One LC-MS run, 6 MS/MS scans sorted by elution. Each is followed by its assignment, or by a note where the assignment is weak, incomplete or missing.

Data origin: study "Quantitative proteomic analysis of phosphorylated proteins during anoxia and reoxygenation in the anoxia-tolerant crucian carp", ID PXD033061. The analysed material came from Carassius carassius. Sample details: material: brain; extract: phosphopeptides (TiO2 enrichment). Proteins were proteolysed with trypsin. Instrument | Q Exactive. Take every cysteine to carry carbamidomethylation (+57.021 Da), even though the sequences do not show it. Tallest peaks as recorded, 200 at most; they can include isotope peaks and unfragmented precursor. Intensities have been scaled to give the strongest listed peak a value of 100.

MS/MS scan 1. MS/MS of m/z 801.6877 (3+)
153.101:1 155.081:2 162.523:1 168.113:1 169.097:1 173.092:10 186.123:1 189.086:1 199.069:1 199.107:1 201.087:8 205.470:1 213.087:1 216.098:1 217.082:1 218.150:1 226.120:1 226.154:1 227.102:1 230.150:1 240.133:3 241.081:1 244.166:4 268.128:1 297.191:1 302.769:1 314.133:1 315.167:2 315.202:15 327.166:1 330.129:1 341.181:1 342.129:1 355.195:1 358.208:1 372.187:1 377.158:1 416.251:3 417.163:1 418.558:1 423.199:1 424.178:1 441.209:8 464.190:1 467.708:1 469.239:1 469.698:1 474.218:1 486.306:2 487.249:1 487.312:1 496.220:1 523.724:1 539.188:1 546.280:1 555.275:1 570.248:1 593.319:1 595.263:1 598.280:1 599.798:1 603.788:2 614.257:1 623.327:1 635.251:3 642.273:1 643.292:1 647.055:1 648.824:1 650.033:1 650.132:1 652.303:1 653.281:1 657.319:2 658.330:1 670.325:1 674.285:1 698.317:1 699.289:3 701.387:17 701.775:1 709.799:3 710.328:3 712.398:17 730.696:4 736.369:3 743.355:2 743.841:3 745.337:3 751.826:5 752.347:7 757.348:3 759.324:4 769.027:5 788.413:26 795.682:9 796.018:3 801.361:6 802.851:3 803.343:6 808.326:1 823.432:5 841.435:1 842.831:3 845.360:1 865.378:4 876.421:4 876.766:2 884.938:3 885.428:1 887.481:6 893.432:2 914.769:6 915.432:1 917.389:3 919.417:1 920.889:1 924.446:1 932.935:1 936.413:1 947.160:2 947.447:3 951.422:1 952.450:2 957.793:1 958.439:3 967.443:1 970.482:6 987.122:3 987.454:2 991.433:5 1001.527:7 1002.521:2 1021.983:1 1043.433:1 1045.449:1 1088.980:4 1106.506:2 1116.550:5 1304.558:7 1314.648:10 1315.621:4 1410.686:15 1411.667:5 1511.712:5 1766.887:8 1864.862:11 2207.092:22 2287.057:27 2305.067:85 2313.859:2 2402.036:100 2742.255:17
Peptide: KGEGS[+79.9663]PTKGSPT[+79.9663]N[+0.9840]NVSPTSTPAK (fairly high)
Bonds covered: 14 of 22
Fragment annotation: {"218.150": "y2", "315.202": "y3", "416.251": "y4", "701.387": "y7", "788.413": "y8", "887.481": "y9", "1001.527": "y10", "1116.550": "y11", "1864.862": "y18", "932.935": "y18^2", "186.123": "b2", "315.167": "b3", "372.187": "b4", "539.188": "b5", "865.378": "b8", "1106.506": "b11", "701.775": "b13^2", "808.326": "b15^2", "297.191": "y3-H2O", "648.824": "y13-H3PO4^2", "1766.887": "y18-H3PO4", "967.443": "y19-H3PO4^2", "1088.980": "y22-H3PO4^2", "168.113": "b2-H2O", "169.097": "b2-NH3", "441.209": "b5-H3PO4", "991.433": "b10-H2O", "496.220": "b10-H2O^2", "595.263": "b12-H3PO4^2", "635.251": "b12-H2O^2", "1304.558": "b13-H3PO4", "709.799": "b14-H3PO4^2", "759.324": "b15-H3PO4^2", "842.831": "b16-H2O^2", "769.027": "precursor-H3PO4^3", "795.682": "precursor-H2O^3", "555.275": "PTSTPA internal", "796.018": "precursor-H2O^3 M+1"}

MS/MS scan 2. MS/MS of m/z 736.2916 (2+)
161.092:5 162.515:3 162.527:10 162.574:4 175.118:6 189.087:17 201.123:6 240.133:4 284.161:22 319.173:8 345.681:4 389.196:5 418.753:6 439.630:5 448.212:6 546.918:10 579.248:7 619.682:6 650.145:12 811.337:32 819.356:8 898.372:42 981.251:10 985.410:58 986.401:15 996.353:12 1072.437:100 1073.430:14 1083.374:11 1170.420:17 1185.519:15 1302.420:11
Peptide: TSLSSSYS[+79.9663]MEGSR (fairly high)
Bonds covered: 8 of 12
Fragment annotation: {"175.118": "y1", "319.173": "y3", "448.212": "y4", "579.248": "y5", "996.353": "y8", "1083.374": "y9", "1170.420": "y10", "189.087": "b2", "389.196": "b4", "811.337": "y7-H3PO4", "898.372": "y8-H3PO4", "985.410": "y9-H3PO4", "1072.437": "y10-H3PO4", "1185.519": "y11-H3PO4", "284.161": "b3-H2O", "161.092": "a2", "201.123": "SL internal", "1073.430": "y10-H3PO4 M+1"}

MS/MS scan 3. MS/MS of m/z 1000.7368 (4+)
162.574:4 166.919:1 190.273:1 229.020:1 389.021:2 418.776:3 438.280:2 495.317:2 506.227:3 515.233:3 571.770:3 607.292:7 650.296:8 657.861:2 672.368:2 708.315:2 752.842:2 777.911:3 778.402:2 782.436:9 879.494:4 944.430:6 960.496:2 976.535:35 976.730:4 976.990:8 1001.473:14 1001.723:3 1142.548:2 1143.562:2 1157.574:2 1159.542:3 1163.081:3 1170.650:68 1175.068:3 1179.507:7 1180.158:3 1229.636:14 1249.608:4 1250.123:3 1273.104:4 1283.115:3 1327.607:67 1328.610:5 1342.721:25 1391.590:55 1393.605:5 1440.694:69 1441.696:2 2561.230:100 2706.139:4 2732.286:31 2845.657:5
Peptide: RRLS[+79.9663]DSSFIANLPN[+0.9840]GYMSDLQRPEPPPPPPPTAATK via the M+1 peak (fairly high)
Bonds covered: 10 of 35
Fragment annotation: {"782.436": "y8", "879.494": "y9", "976.535": "y10", "1170.650": "y12", "708.315": "b5", "515.233": "b8^2", "1142.548": "b9", "571.770": "b9^2", "607.292": "b10^2", "1327.607": "b11", "1440.694": "b12", "495.317": "b4-H3PO4", "506.227": "b8-H2O^2", "1229.636": "b11-H3PO4", "1342.721": "b12-H3PO4", "777.911": "b14-H3PO4^2", "1175.068": "b21-H3PO4^2", "1328.610": "b11 M+1", "1441.696": "b12 M+1"}

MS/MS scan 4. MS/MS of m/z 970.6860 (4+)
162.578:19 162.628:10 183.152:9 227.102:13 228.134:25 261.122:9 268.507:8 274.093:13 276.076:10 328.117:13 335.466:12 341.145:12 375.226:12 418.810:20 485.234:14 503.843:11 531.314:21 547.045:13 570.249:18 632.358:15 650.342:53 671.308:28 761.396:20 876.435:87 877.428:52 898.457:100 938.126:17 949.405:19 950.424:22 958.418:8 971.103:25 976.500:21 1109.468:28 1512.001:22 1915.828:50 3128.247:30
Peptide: VQGEAVSNIPENTQTPTVPEES[+79.9663]EEEEVDETGVEVK via the M+1 peak (fairly high)
Bonds covered: 8 of 34
Fragment annotation: {"375.226": "y3", "531.314": "y5", "632.358": "y6", "761.396": "y7", "876.435": "y8", "228.134": "b2", "485.234": "b5", "898.457": "b9", "1915.828": "y17-H3PO4", "958.418": "y17-H3PO4^2", "227.102": "PE internal", "341.145": "PEN internal", "570.249": "PENTQ internal"}

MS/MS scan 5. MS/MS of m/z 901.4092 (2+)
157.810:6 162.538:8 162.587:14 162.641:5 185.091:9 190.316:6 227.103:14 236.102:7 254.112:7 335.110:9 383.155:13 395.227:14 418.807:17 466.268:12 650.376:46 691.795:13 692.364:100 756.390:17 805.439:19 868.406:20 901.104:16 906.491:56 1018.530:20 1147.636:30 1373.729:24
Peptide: SSSS[+79.9663]PELQTLPEAFTK (low) or S[+79.9663]SSSPELQTLPEAFTK (very low) or SS[+79.9663]SSPELQTLPEAFTK (very low) or SSS[+79.9663]SPELQTLPEAFTK (very low)
These differ only in where the modification sits.
Fragment annotation (best match): {"395.227": "y3", "466.268": "y4", "692.364": "y6", "805.439": "y7", "906.491": "y8", "1147.636": "y10", "1373.729": "y12", "227.103": "PE internal"}

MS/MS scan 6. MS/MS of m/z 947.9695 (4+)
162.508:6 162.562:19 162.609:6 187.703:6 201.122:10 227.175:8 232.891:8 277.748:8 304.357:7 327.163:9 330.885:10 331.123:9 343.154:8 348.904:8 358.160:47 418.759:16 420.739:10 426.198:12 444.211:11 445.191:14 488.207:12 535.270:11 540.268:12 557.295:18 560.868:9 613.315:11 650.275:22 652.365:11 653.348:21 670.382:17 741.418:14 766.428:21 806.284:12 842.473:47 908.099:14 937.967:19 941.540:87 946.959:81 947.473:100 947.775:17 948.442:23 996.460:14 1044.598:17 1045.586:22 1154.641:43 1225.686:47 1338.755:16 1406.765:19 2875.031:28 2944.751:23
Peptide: LDNTILIPSS[+79.9663]PDQNDSSQGDLGTLANVVTSLGHLSK via the M+2 peak (low) or LDNTILIPSSPDQNDSS[+79.9663]QGDLGTLANVVTSLGHLSK via the M+2 peak (very low) or LDNTILIPS[+79.9663]SPDQNDSSQGDLGTLANVVTSLGHLSK via the M+2 peak (very low) or LDNTILIPSSPDQNDS[+79.9663]SQGDLGTLANVVTSLGHLSK via the M+2 peak (very low)
These differ only in where the modification sits.
Fragment annotation (best match): {"741.418": "y7", "842.473": "y8", "941.540": "y9", "1154.641": "y11", "1225.686": "y12", "1338.755": "y13", "343.154": "b3", "444.211": "b4", "557.295": "b5", "670.382": "b6", "426.198": "b4-H2O", "540.268": "b5-NH3", "652.365": "b6-H2O", "653.348": "b6-NH3", "766.428": "b7-NH3", "201.122": "a2", "227.175": "IL internal", "331.123": "DNT internal"}